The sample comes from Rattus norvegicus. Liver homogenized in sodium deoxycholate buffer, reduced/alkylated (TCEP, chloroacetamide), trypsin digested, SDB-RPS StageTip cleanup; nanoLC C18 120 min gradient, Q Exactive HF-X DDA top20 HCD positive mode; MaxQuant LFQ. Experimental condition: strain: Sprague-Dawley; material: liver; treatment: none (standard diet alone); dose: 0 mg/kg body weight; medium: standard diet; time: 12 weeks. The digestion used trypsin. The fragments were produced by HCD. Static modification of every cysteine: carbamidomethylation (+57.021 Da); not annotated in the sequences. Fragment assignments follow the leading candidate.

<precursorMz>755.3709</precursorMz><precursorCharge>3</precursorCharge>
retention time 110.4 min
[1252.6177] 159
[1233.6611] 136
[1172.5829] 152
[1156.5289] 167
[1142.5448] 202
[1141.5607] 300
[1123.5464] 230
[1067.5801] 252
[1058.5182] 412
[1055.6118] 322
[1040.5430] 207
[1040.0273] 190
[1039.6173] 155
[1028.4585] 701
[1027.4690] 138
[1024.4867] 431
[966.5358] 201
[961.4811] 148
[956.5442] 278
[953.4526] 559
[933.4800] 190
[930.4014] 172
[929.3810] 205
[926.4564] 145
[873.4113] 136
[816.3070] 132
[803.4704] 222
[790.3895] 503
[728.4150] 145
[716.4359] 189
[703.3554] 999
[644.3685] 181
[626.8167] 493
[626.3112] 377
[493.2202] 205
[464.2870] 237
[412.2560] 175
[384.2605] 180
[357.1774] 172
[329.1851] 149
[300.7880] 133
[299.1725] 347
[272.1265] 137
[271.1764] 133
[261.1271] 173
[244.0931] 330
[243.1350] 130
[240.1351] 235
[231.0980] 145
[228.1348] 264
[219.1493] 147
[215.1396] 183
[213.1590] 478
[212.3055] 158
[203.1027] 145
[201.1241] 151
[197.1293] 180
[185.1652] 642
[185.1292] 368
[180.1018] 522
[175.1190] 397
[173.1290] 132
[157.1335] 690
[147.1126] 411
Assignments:
175.1190 → y1+
493.2202 → y4+
703.3554 → y6+
790.3895 → y7+
953.4526 → y8+
1024.4867 → y9+
1123.5464 → y10+
816.3070 → b6+
929.3810 → b7+
1028.4585 → b8+
1141.5607 → b9+
Assignment: FCQQHDIVIVAYSPLGTCR
Assignment confidence: 99%
Chemical formula: C99H154N28O29S2; Precursor mass error: +1.4 ppm; Share of listed intensity explained: 27%; Cleavages seen: 10 of 18; Precursor neutral mass: 2263.091 Da